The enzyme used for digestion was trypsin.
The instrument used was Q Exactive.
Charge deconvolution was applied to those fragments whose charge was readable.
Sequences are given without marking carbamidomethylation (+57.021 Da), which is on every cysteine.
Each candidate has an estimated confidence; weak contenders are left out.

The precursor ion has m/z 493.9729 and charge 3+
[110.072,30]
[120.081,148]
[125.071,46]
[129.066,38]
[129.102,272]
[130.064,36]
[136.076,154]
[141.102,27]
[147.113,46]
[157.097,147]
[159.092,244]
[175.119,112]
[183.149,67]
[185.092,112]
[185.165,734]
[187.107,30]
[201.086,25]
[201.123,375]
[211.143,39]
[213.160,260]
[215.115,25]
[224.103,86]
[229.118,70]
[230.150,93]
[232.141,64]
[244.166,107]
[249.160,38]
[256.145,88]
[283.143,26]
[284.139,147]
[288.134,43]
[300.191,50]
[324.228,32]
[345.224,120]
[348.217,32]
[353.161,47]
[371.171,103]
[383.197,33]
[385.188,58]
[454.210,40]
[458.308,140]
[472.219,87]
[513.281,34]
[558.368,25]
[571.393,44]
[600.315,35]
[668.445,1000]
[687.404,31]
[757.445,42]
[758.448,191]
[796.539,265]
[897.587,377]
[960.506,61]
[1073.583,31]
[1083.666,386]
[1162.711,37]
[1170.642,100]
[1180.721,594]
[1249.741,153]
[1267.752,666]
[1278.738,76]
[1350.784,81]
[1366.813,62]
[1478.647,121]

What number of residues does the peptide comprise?
Peptide length = 13 residues.

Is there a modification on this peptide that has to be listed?
Negative.

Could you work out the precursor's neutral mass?
By the relation M = (m/z − 1.00728) × 3, M is 1478.897 Da.

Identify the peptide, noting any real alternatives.
LVSPWTKPIIIGR - 0.99

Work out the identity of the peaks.
175.119 = y1; 232.141 = y2; 345.224 = y3; 458.308 = y4; 571.393 = y5; 668.445 = y6; 796.539 = y7; 897.587 = y8; 1083.666 = y9; 1180.721 = y10; 1267.752 = y11; 1366.813 = y12; 213.160 = b2; 300.191 = b3; 215.115 = y2-NH3; 1162.711 = y10-H2O; 1249.741 = y11-H2O; 185.165 = a2; 157.097 = internal SP-CO; 183.149 = internal PI-CO; 185.092 = internal SP; 187.107 = internal VS; 211.143 = internal PI; 230.150 = internal TK; 256.145 = internal PW-CO; 284.139 = internal PW; 288.134 = internal WT; 324.228 = internal PII; 353.161 = internal SPW-H2O; 371.171 = internal SPW; 385.188 = internal PWT; 472.219 = internal SPWT; 513.281 = internal PWTK; 159.092 = immonium W

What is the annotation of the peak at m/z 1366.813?
m/z 1366.813 is labelled y12, which refers to the last 12 residues (VSPWTKPIIIGR), charge 1+.

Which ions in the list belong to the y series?
y1, y2, y3, y4, y5, y6, y7, y8, y9, y10, y11 and y12.